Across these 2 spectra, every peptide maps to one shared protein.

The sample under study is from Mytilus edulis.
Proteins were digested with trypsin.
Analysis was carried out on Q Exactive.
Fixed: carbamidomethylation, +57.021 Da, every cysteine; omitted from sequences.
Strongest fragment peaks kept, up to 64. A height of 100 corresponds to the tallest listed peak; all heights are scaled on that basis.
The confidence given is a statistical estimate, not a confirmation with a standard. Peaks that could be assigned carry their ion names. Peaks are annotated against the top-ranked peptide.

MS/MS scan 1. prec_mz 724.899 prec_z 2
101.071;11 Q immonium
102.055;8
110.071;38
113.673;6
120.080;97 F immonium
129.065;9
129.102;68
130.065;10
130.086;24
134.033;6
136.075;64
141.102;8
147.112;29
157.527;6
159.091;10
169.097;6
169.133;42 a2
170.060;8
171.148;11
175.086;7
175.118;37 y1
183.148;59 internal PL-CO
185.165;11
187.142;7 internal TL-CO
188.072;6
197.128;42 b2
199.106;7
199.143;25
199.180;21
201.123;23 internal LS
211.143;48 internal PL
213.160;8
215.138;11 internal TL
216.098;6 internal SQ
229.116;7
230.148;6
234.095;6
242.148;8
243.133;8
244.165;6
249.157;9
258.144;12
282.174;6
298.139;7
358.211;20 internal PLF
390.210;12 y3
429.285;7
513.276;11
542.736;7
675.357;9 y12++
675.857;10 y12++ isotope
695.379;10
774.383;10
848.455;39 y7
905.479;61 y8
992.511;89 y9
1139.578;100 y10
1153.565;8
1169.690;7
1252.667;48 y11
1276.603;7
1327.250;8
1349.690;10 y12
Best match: VPLFSGPFTLSQR (almost certain, 99%)

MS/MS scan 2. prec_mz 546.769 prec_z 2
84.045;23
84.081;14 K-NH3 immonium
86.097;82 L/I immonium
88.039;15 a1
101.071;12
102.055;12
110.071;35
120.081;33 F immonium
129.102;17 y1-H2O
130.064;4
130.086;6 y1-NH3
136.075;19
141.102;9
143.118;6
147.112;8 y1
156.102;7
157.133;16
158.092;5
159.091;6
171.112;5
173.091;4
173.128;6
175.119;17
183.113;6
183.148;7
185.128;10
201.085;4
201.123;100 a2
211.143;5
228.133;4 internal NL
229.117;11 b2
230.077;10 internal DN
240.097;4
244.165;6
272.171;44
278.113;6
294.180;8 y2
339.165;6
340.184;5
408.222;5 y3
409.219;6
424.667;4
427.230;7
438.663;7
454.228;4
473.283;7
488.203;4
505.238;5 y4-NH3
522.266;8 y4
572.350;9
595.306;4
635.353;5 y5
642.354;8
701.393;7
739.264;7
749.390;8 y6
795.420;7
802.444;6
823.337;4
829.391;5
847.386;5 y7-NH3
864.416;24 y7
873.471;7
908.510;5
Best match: DIDNLNNFK (almost certain, 99%)

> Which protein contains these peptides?
DOCK1 (MEDL_5182, A0A8S3Q4U3).

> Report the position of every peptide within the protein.
DIDNLNNFK (285-293), VPLFSGPFTLSQR (603-615).

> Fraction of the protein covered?
In residues: 22 of 675, or 3%.